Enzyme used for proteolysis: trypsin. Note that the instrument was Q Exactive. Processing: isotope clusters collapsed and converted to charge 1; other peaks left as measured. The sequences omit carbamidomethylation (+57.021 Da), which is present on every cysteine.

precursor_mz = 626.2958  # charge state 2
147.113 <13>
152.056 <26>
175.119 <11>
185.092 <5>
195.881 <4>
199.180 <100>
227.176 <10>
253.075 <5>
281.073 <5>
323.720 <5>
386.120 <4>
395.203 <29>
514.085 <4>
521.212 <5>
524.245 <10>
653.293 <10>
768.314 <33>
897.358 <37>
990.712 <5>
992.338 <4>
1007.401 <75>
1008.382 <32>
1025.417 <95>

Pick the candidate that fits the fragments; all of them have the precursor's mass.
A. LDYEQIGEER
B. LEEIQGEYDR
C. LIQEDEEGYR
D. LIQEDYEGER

The answer is C. In terms of matched b and y ions, the counts are 1 for A, 1 for B, 8 for C and 6 for D.

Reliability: 99%
Fragment ions: 175.119: y1; 199.180: a2; 227.176: b2; 395.203: y3; 524.245: y4; 653.293: y5; 768.314: y6; 897.358: y7; 1007.401: y8-H2O; 1008.382: y8-NH3; 1025.417: y8